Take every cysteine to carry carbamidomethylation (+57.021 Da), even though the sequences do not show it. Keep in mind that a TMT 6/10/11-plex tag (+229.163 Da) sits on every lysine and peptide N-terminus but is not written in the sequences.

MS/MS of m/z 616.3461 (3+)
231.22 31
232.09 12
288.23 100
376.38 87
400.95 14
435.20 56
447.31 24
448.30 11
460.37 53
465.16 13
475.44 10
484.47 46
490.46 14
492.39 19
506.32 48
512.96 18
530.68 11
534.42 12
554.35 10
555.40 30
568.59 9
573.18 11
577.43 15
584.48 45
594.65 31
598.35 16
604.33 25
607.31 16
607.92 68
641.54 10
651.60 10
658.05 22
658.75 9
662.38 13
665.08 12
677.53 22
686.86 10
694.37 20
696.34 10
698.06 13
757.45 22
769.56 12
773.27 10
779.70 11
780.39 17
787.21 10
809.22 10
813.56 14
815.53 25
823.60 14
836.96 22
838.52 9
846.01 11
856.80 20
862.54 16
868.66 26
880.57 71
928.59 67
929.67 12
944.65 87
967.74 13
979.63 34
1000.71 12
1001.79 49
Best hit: VQIAQVVGESTAM[Oxidation]LR [confident, 99%]
Calculated monoisotopic mass: 1846.0185 Da
Precursor error: -1.1 ppm
Intensity explained: 35%
Cleavages seen: 11 of 14
Observed mass: 1846.016 Da
Labelled peaks:
288.23: y2
435.20: y3
506.32: y4
607.31: y5
694.37: y6
823.60: y7
880.57: y8
979.63: y9
490.46: y9(2+)
641.54: b4
769.56: b5
868.66: b6
967.74: b7
484.47: b7(2+)
512.96: b8(2+)
577.43: b9(2+)
780.39: b13(2+)
836.96: b14(2+)

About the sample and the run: Derived from Mus musculus. Cross-sectional aging study of hearts from genetically diverse Diversity Outbred mice at 6, 12 and 18 months of age, combining transcriptome and TMT proteome data to find age-related changes and genetic loci modulating them. Ten mice of mixed age and sex were labelled per TMT 10-plex batch, and each batch was fractionated. The sample: strain: Diversity Outbred; material: heart; mixed in run: 10 mice of ages 6, 12 and 18 months, both sexes. The proteins underwent trypsin digestion. Precursors were fragmented using CID; instrument: Orbitrap Fusion. Expect fragment mass errors of up to 0.5 m/z.